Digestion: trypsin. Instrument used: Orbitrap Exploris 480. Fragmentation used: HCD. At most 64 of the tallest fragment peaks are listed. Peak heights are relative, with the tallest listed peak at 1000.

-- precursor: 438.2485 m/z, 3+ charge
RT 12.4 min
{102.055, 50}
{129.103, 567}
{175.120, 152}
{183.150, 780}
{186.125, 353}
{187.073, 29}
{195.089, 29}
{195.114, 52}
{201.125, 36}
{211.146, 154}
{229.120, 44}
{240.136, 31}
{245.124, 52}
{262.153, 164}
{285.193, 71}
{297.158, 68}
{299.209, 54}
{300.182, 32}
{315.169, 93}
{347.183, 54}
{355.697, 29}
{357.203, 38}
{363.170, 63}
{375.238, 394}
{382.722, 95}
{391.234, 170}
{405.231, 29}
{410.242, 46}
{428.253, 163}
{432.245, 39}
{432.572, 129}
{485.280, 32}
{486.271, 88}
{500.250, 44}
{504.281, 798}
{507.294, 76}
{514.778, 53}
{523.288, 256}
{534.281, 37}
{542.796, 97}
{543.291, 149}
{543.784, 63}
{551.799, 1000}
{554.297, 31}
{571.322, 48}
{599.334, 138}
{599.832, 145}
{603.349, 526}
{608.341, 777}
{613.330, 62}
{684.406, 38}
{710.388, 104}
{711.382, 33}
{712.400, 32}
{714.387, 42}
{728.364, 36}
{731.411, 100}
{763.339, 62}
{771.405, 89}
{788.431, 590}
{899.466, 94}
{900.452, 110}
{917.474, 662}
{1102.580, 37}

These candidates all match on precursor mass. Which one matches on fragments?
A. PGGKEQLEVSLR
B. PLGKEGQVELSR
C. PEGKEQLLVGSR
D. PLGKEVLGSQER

B - PLGKEGQVELSR. Number of matched b and y ions: 6 for A, 15 for B, 3 for C and 8 for D.

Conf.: high
Marked peaks:
102.06	imm E
175.12	y1
183.15	a2
186.13	int. GK
187.07	int. EG
201.13	int. LS
211.15	b2
229.12	int. VE
245.12	y2-NH3
262.15	y2
297.16	int. GKE-H2O
299.21	int. LGK
315.17	int. GKE
347.18	b7-NH3(2+)
355.70	b7(2+)
357.20	y6-H2O(2+)
375.24	y3
405.23	b8(2+)
428.25	int. LGKE
432.25	parent-H2O(3+)
432.57	parent-NH3(3+)
486.27	y4-H2O
504.28	y4
507.29	b5-H2O
514.78	y9-NH3(2+)
523.29	y9(2+)
542.80	y10-H2O(2+)
543.29	y10-NH3(2+)
551.80	y10(2+)
599.33	y11-H2O(2+)
599.83	y11-NH3(2+)
603.35	y5
608.34	y11(2+)
710.39	b7
714.39	y6-NH3
731.41	y6
771.41	y7-NH3
788.43	y7
899.47	y8-H2O
900.45	y8-NH3
917.47	y8